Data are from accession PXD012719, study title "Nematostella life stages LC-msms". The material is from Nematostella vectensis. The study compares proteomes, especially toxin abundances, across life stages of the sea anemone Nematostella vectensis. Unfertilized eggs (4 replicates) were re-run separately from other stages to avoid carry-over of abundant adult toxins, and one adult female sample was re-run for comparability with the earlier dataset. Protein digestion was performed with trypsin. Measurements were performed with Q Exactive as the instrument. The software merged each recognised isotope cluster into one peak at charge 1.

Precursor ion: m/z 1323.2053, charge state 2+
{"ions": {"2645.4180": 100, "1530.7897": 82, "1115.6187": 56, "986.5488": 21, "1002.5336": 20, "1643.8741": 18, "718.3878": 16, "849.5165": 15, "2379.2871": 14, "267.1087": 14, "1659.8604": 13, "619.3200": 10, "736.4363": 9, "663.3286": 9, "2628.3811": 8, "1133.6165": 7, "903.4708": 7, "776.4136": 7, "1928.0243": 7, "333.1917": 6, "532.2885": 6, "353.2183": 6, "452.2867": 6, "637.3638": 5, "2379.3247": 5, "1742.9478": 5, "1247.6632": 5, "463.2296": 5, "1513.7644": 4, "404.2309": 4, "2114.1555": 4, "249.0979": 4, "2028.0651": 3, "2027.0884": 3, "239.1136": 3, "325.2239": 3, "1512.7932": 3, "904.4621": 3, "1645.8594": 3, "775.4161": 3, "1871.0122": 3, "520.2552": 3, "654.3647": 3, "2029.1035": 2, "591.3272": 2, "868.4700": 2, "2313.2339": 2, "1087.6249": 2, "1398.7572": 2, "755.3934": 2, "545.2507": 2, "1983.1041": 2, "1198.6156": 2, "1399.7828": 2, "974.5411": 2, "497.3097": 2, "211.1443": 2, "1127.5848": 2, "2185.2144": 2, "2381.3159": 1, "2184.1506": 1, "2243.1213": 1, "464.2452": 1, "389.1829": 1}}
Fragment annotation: precursor at 2645.42, y12 at 1530.79, b11 at 1115.62, y8 at 986.55, b10 at 1002.53, y13 at 1643.87, b7 at 718.39, y21 at 2379.29, b2 at 267.11, b15 at 1659.86, b6 at 619.32, y5 at 663.33, y9 at 1133.62, b9 at 903.47, y6 at 776.41, y16 at 1928.02, y2 at 333.19, y4 at 532.29, int PVGV at 353.22, int PVGVV at 452.29, y14 at 1742.95, y10 at 1247.66, b4 at 463.23, y12-NH3 at 1513.76, y3 at 404.23, b2-H2O at 249.10, y17 at 2027.09, a2 at 239.11, b14 at 1512.79, b8 at 775.42, y15 at 1871.01, b5 at 520.26, int PLLMQA at 654.36, a6 at 591.33, b21 at 2313.23, a11 at 1087.62, b13 at 1398.76, int PWNF at 545.25, b18 at 1983.10, a10 at 974.54, int IP at 211.14
Best match: HEPVGVVGQVIPWNFPLLMQAWK
Conf.: 99%
PTMs: none | Chemical formula: C127H189N31O29S | Share of listed intensity explained: 86% | Protein's organism: Nematostella vectensis | Order not shown by the fragments: H1-E2, P3-V4, P12-W13, P16-L17, W22-K23